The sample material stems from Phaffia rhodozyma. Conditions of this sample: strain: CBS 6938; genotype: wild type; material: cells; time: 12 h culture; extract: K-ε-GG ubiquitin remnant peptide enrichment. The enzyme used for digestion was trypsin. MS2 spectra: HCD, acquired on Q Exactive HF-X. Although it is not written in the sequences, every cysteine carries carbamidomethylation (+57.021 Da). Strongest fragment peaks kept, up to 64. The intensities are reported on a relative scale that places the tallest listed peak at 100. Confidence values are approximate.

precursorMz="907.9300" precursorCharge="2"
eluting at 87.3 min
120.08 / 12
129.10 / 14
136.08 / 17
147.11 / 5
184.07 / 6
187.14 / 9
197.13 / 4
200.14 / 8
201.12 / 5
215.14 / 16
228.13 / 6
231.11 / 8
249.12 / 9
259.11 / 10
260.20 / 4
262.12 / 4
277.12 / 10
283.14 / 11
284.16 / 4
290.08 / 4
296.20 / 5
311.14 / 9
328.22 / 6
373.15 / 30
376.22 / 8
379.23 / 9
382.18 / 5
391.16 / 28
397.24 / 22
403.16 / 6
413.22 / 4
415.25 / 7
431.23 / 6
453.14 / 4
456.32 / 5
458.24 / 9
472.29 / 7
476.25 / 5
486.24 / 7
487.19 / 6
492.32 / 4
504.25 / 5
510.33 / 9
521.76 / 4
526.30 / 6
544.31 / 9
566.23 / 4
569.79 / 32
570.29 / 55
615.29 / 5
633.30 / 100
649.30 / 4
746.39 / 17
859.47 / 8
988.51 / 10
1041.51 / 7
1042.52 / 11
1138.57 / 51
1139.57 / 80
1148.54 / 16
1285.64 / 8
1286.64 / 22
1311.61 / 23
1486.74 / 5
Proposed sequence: EFNIYCELLPCTQK
Probability correct: 99%
Formula: C80H123N19O25S2
Calculated monoisotopic mass: 1813.8379 Da
Intensity explained: 43%
Bond coverage: 10 of 13
Organism: Phaffia rhodozyma
Precursor neutral mass: 1813.845 Da
Peak assignments: 120.08 F immonium | 129.10 y1-H2O | 136.08 Y immonium | 147.11 y1 | 249.12 a2 | 259.11 b2-H2O | 277.12 b2 | 373.15 b3-H2O | 376.22 y3 | 391.16 b3 | 403.16 CEL internal | 453.14 YCE internal | 476.25 a4 | 486.24 b4-H2O | 487.19 PCTQ internal | 504.25 b4 | 566.23 IYCE internal | 615.29 y5-H2O | 633.30 y5 | 649.30 b5-H2O | 746.39 y6 | 859.47 y7 | 988.51 y8 | 1148.54 y9 | 1311.61 y10
Probable co-eluting peptide: TIISLFPPCGPSAPSLR, 2+, precursor 906.99. Ions: 215.14 b2 | 328.22 b3 | 415.25 b4 | 472.29 y4 | 1041.51 y10 | 1138.57 y11 | 1285.64 y12